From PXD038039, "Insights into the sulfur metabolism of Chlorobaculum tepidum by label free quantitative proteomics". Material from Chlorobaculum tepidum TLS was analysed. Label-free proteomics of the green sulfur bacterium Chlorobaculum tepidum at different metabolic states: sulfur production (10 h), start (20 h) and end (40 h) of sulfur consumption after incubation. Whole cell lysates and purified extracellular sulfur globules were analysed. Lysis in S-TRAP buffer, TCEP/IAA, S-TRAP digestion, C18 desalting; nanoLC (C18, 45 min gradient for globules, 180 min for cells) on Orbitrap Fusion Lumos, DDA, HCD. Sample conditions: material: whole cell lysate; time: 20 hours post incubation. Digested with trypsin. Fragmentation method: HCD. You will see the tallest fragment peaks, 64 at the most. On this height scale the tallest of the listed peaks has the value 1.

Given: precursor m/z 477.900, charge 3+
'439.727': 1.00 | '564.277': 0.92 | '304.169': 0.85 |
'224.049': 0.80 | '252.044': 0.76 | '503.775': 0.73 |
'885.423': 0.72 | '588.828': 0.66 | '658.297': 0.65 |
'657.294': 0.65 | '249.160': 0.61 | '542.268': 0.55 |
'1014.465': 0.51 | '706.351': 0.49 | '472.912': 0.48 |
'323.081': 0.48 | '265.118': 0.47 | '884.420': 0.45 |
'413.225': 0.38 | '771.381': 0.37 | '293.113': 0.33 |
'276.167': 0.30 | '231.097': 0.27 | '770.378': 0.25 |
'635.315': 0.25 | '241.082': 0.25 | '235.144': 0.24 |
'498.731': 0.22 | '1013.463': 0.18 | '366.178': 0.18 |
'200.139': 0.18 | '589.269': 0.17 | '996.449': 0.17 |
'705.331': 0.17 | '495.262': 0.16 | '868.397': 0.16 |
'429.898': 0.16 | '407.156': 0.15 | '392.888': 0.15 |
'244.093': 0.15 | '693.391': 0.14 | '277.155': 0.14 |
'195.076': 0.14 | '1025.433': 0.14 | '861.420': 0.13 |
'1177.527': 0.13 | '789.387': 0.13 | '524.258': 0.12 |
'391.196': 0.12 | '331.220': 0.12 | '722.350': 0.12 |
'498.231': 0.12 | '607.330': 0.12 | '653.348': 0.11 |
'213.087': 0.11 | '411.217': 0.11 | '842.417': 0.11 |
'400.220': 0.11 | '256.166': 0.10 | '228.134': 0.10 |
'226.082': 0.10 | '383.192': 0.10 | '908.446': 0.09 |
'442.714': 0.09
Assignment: AALYENLDEHTR [99%]
Formula: C61H94N18O22 | Explained intensity: 16% | Bond coverage: 8 of 11 | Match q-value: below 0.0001 | Source protein: ATP-dependent zinc metalloprotease FtsH (ftsH-1, Q8KG41) | Protein positions: 182-193 | Species: Chlorobaculum tepidum | Measured neutral mass: 1430.678 Da | Residues whose order the peaks leave open: A1-L3, T11-R12
Labelled peaks:
657.294 → y5
542.268 → y4
884.420 → y7
413.225 → y3
276.167 → y2
770.378 → y6
1013.463 → y8
524.258 → y4-H2O
498.231 → y8-H2O^2+
256.166 → b3
442.714 → y7^2+